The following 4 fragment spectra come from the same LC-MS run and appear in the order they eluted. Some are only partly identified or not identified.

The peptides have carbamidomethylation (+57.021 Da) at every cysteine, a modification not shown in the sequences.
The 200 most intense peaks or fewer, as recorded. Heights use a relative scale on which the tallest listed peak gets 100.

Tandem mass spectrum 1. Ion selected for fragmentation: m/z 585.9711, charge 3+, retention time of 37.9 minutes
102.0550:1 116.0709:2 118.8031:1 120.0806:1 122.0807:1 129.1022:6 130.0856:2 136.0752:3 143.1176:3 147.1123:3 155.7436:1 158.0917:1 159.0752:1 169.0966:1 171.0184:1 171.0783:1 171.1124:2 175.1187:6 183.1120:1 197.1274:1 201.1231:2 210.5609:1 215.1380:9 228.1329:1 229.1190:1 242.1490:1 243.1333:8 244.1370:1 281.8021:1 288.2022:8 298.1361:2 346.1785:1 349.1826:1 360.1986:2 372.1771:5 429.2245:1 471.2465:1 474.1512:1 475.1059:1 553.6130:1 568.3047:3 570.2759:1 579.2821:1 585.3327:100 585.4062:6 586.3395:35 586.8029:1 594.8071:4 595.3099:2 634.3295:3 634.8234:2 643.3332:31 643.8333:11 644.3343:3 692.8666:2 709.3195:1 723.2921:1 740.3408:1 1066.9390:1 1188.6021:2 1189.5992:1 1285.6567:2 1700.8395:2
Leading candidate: LEEVPPSEDLKDKEK
Certainty: strong
Modified residues: none
Calculated monoisotopic mass: 1754.8938 Da
Protein's organism: Marchantia polymorpha
Peak labels: imm. E at 102.06, y(1)-H2O at 129.10, y(1)-NH3 at 130.09, y(1) at 147.11, VP internal at 197.13, EV-CO internal at 201.12, a(2) at 215.14, EV internal at 229.12, b(2) at 243.13, b(2) isotope at 244.14, b(3) at 372.18, b(4) at 471.25, y(10)++ at 594.81, y(10)++ isotope at 595.31, y(11)-H2O++ at 634.33, y(11)-NH3++ at 634.82, y(11)++ at 643.33, y(11)++ isotope at 643.83, y(11)++ 2nd isotope at 644.33, y(12)++ at 692.87, y(10) at 1188.60, y(10) isotope at 1189.60, y(11) at 1285.66

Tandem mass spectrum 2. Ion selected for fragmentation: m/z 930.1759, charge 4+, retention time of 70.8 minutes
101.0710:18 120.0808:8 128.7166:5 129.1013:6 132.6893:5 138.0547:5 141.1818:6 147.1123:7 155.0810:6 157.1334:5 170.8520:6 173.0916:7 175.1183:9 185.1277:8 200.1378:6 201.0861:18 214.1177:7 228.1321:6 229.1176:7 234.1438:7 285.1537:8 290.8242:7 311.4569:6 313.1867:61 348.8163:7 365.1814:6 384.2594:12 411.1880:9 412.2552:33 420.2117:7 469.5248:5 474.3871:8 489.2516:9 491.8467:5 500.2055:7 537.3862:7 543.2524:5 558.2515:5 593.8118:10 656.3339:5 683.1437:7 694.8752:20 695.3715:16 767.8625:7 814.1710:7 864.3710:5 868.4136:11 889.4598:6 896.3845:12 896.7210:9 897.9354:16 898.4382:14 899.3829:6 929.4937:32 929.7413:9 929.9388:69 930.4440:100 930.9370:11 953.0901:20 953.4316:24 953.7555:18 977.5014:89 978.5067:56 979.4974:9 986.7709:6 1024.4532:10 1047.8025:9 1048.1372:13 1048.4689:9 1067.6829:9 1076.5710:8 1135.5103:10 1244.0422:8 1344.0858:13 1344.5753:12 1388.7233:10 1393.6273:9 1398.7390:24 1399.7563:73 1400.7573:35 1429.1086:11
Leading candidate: unidentified

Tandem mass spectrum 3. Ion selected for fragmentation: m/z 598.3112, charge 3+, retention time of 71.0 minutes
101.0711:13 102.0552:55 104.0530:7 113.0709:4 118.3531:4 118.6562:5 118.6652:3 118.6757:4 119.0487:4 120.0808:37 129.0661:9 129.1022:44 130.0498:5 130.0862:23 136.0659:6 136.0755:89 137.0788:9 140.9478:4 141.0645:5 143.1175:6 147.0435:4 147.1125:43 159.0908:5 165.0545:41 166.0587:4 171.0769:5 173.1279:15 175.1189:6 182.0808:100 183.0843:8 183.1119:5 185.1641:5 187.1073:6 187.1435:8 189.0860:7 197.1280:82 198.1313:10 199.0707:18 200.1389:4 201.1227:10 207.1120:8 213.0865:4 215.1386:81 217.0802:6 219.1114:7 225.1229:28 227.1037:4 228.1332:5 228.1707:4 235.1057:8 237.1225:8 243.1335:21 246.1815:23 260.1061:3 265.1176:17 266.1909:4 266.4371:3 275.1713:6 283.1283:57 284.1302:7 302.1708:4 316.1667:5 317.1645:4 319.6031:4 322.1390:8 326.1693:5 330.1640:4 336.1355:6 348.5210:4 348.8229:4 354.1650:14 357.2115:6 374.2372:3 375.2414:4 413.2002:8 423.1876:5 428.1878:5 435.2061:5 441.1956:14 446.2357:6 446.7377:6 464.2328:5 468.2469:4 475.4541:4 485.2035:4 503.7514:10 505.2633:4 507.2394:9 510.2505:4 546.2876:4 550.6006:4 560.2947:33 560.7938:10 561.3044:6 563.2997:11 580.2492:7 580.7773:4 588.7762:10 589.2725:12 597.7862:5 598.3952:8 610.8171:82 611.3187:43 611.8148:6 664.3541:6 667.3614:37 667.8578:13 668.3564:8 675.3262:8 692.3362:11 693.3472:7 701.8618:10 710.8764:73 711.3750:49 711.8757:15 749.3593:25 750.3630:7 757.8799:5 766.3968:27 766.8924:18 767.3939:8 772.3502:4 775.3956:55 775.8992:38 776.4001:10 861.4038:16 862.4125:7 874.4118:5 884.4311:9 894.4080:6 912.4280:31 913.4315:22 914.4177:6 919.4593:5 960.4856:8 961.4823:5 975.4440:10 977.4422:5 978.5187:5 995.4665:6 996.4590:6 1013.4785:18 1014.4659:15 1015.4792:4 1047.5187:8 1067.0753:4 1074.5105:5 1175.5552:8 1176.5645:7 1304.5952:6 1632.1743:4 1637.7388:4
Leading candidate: unknown
Several fragments fit a peptide of similar m/z: KGMFVEGYTY, charge 2, m/z 597.78; its peaks: y(1) at 182.08, y(2) at 283.13, b(3) at 317.16, b(4) at 464.23, b(5) at 563.30, b(8) at 912.43, b(9) at 1013.48

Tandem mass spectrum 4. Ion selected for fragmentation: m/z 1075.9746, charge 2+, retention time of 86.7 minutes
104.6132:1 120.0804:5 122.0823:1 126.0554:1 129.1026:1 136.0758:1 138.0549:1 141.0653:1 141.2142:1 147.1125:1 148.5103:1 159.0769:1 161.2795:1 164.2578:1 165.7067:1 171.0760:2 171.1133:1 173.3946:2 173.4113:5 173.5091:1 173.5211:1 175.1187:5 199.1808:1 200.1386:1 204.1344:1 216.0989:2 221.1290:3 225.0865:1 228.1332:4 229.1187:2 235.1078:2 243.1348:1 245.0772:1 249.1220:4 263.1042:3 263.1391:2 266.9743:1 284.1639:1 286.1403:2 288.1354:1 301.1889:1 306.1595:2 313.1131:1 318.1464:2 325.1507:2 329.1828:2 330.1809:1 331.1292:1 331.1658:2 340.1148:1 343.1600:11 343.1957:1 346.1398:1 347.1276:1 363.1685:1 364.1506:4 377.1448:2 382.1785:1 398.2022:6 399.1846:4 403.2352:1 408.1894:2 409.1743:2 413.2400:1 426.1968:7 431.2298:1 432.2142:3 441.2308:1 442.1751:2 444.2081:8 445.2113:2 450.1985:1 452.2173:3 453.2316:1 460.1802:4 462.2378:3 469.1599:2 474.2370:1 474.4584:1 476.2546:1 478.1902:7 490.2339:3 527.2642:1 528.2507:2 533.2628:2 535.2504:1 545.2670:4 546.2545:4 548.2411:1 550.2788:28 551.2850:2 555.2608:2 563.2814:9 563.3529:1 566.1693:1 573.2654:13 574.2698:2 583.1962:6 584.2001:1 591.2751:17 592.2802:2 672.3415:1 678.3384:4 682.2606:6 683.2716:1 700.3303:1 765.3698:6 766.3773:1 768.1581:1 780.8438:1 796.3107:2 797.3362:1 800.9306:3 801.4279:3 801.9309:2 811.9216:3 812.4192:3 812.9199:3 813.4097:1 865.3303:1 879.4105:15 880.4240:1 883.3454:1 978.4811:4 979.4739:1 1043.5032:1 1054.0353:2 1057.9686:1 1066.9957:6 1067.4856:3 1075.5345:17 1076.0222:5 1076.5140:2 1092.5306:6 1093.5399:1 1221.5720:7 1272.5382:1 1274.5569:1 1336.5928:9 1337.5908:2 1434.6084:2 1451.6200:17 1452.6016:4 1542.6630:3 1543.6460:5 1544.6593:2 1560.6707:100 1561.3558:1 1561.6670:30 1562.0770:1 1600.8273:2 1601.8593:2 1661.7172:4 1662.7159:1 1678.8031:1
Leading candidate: unidentified

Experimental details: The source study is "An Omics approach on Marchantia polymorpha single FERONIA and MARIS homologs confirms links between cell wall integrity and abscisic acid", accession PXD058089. Organism(s): Marchantia polymorpha. Recorded for this sample: run type: fraction series; material: thallus with rhizoids; pooled conditions: Tak-1, Tak-2, Mpfer-1, Mpmri-1; extract: strong cation exchange fractionation; fraction: SCX fraction 6. Proteins were digested with trypsin. Setup: Q Exactive Plus, HCD.